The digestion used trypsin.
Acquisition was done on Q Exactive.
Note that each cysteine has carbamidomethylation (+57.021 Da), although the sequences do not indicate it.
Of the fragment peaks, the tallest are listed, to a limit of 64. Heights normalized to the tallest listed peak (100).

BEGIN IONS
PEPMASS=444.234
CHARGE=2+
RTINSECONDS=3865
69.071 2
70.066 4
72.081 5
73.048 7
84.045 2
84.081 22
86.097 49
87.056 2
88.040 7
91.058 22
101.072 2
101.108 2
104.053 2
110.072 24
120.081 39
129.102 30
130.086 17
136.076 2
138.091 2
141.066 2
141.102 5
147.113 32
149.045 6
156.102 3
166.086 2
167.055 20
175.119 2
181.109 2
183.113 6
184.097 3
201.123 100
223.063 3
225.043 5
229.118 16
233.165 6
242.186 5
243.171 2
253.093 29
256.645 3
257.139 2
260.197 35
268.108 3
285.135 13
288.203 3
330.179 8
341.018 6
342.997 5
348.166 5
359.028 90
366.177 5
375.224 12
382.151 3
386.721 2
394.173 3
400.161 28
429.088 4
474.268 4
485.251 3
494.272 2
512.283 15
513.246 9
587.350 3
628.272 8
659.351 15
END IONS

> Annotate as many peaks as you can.
147.113,y1 +K
260.197,y2 +L
375.224,y3 +D
512.283,y4 +H
256.645,y4^2
659.351,y5 +F
330.179,y5^2
386.721,y6^2 +L
229.118,b2 +DL
513.246,b4 +FH
628.272,b5 +D
129.102,y1-18
130.086,y1-17
242.186,y2-18
243.171,y2-17
494.272,y4-18
88.040,a1
201.123,a2
485.251,a4
253.093,int(HD)
257.139,int(FH-28)
285.135,int(FH)
366.177,int(HDL)
400.161,int(FHD)
84.081,imm K-17
86.097,imm L/I
101.108,imm K
110.072,imm H
120.081,imm F

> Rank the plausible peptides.
DLFHDLK (99%)

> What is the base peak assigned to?
You are looking at a2 at m/z 201.123, which corresponds to the first 2 residues (DL), charge 1+, minus CO.